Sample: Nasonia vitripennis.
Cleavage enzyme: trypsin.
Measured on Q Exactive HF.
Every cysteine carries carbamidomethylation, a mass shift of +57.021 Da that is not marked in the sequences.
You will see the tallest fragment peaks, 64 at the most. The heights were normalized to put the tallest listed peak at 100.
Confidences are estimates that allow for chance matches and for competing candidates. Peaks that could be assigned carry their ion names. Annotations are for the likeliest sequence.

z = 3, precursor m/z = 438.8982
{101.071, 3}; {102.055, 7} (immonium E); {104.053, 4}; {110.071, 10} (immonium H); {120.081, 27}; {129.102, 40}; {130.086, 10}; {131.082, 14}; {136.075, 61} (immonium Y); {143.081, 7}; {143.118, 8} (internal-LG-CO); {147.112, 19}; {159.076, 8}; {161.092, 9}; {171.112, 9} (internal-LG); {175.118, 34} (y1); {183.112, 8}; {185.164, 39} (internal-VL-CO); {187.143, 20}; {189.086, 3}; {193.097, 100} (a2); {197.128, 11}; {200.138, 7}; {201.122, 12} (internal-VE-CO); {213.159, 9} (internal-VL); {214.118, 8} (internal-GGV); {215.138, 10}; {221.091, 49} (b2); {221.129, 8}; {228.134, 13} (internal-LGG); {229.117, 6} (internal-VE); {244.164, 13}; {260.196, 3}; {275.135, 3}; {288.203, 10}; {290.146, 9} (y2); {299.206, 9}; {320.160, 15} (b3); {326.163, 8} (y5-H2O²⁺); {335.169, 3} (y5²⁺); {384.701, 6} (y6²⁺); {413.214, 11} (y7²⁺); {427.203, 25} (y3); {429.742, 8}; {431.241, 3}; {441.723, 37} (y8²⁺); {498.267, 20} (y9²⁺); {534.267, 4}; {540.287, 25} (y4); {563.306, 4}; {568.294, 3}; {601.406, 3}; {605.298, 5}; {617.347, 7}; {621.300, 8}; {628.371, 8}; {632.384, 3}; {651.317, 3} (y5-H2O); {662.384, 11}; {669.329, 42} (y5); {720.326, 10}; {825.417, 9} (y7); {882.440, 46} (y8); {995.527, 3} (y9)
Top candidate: GYVLGGVELHDR [almost certain, 99%]
Modified residues: none
Chemical formula: C58H91N17O18
Monoisotopic mass: 1313.6728 Da
Error: -0.0 ppm
Cleavages seen: 10 of 11
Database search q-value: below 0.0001
Measured neutral mass: 1313.673 Da
Residues the ladder does not order: G1-Y2